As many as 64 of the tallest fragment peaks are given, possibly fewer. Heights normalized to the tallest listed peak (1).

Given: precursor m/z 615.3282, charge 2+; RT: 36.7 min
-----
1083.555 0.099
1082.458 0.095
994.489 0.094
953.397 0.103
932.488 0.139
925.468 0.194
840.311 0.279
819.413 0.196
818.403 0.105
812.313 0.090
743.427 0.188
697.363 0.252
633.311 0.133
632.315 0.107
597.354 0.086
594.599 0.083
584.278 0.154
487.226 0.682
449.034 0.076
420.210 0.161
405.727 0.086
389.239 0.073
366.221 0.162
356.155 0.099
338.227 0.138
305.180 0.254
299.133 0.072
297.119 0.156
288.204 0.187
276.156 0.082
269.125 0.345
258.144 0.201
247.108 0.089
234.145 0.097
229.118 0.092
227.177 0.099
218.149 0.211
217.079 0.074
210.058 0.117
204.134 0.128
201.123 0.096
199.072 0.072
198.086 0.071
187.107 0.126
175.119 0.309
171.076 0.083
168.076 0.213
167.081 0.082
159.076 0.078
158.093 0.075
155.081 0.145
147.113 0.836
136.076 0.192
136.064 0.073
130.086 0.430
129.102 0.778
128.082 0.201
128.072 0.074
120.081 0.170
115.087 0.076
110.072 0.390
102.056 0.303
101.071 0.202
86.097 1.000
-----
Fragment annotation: 147.113 is y(1) +K | 218.149 is y(2) +A | 305.180 is y(3) +S | 420.210 is y(4) +D | 743.427 is y(7) +PII | 487.226 is b(5) | 584.278 is b(6) +P | 697.363 is b(7) +I | 405.727 is b(8)++ +I | 925.468 is b(9) +D | 1083.555 is b(11) +SA | 129.102 is y(1)-H2O | 130.086 is y(1)-NH3 | 201.123 is y(2)-NH3 | 994.489 is b(10)-H2O | 86.097 is immonium L/I
Peptide candidates: {"RSAGDPIIDSAK": "99%"}
Monoisotopic mass: 1228.6412 Da | Error: +0.6 ppm | Explained intensity: 45% | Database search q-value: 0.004 | Taxon: Caenorhabditis elegans | Measured neutral mass: 1228.642 Da | Stretches of unproven order: R1-D5

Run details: The study's record names Caenorhabditis elegans and Homo sapiens. The protease here was trypsin. How were the spectra acquired? On Q Exactive HF, using HCD.